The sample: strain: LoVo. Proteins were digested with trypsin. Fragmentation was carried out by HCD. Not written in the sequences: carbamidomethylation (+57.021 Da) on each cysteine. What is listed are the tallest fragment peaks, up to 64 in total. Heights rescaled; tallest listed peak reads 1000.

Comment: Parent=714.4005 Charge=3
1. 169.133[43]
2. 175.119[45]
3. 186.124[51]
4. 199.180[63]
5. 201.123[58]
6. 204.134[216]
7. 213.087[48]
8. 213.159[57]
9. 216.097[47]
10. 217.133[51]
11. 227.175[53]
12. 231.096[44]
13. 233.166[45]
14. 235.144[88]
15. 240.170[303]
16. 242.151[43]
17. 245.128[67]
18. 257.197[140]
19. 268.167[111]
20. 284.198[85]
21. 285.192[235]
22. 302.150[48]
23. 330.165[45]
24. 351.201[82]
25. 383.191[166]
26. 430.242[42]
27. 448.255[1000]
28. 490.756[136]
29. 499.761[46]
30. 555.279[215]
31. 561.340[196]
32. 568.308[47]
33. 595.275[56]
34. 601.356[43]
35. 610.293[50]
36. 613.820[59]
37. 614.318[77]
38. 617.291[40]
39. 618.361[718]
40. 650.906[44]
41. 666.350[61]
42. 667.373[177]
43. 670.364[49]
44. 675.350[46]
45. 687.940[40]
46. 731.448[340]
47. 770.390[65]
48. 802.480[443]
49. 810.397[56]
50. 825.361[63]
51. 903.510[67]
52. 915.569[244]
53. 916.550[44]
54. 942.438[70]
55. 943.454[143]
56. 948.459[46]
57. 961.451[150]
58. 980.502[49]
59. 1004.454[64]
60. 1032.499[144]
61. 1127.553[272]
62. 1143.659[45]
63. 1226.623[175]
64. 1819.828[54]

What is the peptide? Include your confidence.
[Carbamyl]-KLPGEVTETEVIALGLPFGK
Assignment confidence: 0.99

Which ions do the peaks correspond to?
204.134	y2
351.201	y3
448.255	y4
561.340	y5
618.361	y6
731.448	y7
802.480	y8
915.569	y9
285.192	b2
568.308	b5
667.373	b6
499.761	b9++
1127.553	b10
1226.623	b11
613.820	b11++
670.364	b12++
186.124	y2-H2O
430.242	y4-H2O
268.167	b2-NH3
980.502	b9-H2O
490.756	b9-H2O++
555.279	b10-H2O++
257.197	a2
201.123	internal-VT
213.087	internal-TE-H2O
213.159	internal-VI
217.133	internal-PF-CO
231.096	internal-TE
242.151	internal-ALG
245.128	internal-PF
284.198	internal-VIA
302.150	internal-PFG
330.165	internal-EVT
383.191	internal-PGEV
614.318	b11++ M+1

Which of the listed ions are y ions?
y2, y3, y4, y5, y6, y7, y8 and y9.

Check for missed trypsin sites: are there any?
1, C-terminal to K1.

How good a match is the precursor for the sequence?
Against the calculated m/z of 714.3999, the error is +0.8 ppm.

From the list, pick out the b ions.
b2, b5, b6, b9, b10, b11 and b12.